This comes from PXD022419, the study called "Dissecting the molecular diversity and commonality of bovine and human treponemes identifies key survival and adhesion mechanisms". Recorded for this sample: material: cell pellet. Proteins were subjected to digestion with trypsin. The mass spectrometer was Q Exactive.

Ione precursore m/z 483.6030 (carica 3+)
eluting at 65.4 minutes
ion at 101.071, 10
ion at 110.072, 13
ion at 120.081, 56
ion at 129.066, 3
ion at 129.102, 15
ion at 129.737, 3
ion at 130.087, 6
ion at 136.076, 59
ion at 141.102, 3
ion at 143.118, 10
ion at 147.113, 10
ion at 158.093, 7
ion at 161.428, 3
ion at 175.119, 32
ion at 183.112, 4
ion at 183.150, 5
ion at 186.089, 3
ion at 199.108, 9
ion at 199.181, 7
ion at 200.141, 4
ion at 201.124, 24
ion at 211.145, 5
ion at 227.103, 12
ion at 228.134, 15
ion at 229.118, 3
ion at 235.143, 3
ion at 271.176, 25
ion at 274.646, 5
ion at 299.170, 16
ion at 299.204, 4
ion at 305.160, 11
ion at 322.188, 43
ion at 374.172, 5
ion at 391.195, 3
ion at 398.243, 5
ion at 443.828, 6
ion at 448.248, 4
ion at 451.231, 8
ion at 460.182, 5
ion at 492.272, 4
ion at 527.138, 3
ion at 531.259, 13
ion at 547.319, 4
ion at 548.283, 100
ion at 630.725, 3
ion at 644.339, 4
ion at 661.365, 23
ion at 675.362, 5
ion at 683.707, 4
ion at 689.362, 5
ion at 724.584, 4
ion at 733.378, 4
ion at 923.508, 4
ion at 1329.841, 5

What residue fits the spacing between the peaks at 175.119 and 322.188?
The gap comes to 147.069. The residue that fits is phenylalanine (F), residue mass 147.068.

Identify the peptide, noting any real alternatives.
AGGIVQYVIPEFR, probability 99%

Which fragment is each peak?
101.071: a2
120.081: F immonium
129.066: b2
136.076: Y immonium
158.093: a3
175.119: y1
183.150: int IP-28
186.089: b3
199.108: int PE-28
200.141: int VQ-28
211.145: int IP
227.103: int PE
228.134: int VQ
271.176: a4
274.646: y4^2+
299.170: b4
305.160: y2-17
322.188: y2
374.172: int PEF
391.195: int VQY
398.243: b5
451.231: y3
531.259: y4-17
548.283: y4
644.339: y5-17
661.365: y5
689.362: b7
923.508: y7